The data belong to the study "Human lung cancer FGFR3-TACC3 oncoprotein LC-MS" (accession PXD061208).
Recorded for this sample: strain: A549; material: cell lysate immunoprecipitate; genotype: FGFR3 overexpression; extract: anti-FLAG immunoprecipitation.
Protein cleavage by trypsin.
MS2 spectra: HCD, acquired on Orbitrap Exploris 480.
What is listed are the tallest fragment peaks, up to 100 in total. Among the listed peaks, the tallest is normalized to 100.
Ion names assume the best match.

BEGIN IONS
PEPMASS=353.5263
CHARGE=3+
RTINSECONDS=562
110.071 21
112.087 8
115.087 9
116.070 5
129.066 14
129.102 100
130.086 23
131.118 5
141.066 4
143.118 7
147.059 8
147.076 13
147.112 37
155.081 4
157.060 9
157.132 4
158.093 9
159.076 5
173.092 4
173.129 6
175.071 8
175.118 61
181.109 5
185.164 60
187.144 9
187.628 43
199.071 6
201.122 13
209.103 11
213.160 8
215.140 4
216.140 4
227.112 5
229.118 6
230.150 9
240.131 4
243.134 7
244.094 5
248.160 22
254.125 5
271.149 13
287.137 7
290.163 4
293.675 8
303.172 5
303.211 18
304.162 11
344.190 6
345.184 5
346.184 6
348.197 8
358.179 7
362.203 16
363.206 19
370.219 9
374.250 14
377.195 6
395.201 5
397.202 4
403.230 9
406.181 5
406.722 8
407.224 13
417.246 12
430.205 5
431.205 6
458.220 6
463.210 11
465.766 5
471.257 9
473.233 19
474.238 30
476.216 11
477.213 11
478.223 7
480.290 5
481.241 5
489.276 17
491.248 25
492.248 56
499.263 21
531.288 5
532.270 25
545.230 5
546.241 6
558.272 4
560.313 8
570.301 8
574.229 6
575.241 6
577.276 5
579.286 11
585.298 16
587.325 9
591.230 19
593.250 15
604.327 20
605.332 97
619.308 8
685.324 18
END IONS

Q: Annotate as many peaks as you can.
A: 112.09 imm(R-NH3), 158.09 y1-NH3, 175.12 y1, 187.63 y3++, 254.13 b2-NH3, 271.15 b2, 303.21 y2, 345.18 y6++, 370.22 b3, 374.25 y3, 489.28 y4, 499.26 b4, 560.31 y5, 570.30 b5, 685.32 b6

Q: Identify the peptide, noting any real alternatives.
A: NRVEADAKR
ID confidence: 0.99